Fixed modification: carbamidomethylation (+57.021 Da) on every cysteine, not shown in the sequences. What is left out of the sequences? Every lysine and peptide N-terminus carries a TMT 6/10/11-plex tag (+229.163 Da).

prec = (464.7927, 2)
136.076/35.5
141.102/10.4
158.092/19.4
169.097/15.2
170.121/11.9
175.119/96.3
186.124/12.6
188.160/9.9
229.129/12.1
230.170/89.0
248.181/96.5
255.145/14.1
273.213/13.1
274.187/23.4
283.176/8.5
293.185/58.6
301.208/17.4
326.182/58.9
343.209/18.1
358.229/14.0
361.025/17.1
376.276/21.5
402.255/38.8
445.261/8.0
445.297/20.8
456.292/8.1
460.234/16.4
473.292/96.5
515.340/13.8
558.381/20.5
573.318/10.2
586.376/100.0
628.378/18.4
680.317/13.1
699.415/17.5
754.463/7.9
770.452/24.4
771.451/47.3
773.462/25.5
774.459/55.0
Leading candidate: ATALPAR
Chance of being right: 98%
Mods: only the fixed ones
Molecular formula: C38[13C]4H74N11[15N]O11
Mass error: +0.4 ppm
Explained intensity: 54%
Bond coverage: 5 of 6
Source protein: Pre-mRNA-splicing factor SYF1 (XAB2, Q9HCS7)
Protein positions: 459-465
Observed mass: 927.571 Da
Fragment ions:
136.076/35.5 [n/a]
141.102/10.4 [internal PA-CO]
158.092/19.4 [y1-NH3]
169.097/15.2 [internal PA]
170.121/11.9 [n/a]
175.119/96.3 [y1]
186.124/12.6 [n/a]
188.160/9.9 [n/a]
229.129/12.1 [y2-NH3]
230.170/89.0 [intact tag]
248.181/96.5 [n/a]
255.145/14.1 [n/a]
273.213/13.1 [a1]
274.187/23.4 [n/a]
283.176/8.5 [n/a]
293.185/58.6 [n/a]
301.208/17.4 [b1]
326.182/58.9 [y3-NH3]
343.209/18.1 [y3]
358.229/14.0 [n/a]
361.025/17.1 [n/a]
376.276/21.5 [n/a]
402.255/38.8 [b2]
445.261/8.0 [n/a]
445.297/20.8 [a3]
456.292/8.1 [y4]
460.234/16.4 [n/a]
473.292/96.5 [b3]
515.340/13.8 [n/a]
558.381/20.5 [a4]
573.318/10.2 [n/a]
586.376/100.0 [b4]
628.378/18.4 [y6]
680.317/13.1 [n/a]
699.415/17.5 [n/a]
754.463/7.9 [b6]
770.452/24.4 [n/a]
771.451/47.3 [n/a]
773.462/25.5 [n/a]
774.459/55.0 [n/a]

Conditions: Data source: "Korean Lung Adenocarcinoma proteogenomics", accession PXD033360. Derived from Homo sapiens. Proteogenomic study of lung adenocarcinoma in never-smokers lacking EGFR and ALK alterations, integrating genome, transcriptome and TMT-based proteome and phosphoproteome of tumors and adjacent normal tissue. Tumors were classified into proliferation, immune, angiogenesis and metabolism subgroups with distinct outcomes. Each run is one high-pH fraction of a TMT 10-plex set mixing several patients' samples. The sample: material: lung tissue; clinical group: never-smoker lung adenocarcinoma without EGFR or ALK alteration; extract: tryptic peptides, high-pH reversed-phase fraction, global proteome; fraction: 17. Proteins were subjected to digestion with trypsin. Fragmentation was carried out by HCD, with Q Exactive as the instrument.